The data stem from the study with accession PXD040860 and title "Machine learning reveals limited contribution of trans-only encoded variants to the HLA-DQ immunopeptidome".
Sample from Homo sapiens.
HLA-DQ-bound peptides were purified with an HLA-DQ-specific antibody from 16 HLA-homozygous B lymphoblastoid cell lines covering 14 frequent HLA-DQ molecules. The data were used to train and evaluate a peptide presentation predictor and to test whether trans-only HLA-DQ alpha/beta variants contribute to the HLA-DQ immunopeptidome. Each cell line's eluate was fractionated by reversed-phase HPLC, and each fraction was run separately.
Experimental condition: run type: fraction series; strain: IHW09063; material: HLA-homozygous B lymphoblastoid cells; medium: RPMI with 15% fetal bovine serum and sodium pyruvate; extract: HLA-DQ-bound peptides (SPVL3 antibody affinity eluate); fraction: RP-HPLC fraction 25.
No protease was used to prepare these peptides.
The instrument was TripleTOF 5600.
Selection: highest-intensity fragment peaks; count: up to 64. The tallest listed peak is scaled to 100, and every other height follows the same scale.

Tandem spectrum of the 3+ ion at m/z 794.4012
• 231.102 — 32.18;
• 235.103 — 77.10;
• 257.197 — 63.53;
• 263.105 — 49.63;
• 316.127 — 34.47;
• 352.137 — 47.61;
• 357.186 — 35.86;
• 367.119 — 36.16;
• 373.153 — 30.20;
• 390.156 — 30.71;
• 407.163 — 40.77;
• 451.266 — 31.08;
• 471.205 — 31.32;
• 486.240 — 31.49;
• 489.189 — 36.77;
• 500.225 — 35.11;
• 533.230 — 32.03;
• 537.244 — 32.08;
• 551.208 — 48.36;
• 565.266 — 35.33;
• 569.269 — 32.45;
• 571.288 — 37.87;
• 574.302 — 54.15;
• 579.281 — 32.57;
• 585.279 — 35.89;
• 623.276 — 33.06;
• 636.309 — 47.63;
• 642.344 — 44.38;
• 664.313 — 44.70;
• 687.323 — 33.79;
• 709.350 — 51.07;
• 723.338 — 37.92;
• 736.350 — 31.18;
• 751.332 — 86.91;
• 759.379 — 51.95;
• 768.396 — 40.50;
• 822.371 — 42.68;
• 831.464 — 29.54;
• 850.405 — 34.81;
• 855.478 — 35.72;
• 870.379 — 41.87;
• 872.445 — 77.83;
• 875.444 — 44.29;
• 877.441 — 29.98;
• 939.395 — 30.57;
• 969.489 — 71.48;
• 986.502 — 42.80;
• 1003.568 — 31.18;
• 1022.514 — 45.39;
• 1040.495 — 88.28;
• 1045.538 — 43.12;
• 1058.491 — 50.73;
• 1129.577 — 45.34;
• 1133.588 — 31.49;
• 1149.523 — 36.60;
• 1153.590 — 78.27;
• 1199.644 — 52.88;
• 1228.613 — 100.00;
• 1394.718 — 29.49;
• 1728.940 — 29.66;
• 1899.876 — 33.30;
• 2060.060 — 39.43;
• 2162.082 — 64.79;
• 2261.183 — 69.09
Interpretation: DKDTELGIADAVIAVDGINHDVT
Confidence: 99%
PTMs: none; Elemental formula: C101H165N27O39; Explained intensity: 30%; Bond coverage: 11 of 22; From protein: Probable carboxypeptidase X1 (CPXM1, Q96SM3); Species: Homo sapiens; Neutral mass: 2380.182 Da; Order not shown by the fragments: K2-G7, A9-D10, D16-I18, H20-T23
Assigned peaks: 471.205 y4; 585.279 y5; 870.379 y8; 969.489 y9; 1040.495 y10; 1153.590 y11; 1133.588 y22^2+; 759.379 b7; 872.445 b8; 1058.491 b10; 1129.577 b11; 565.266 b11^2+; 1228.613 b12; 1022.514 y10-H2O; 831.464 y17-H2O^2+; 1394.718 b14-H2O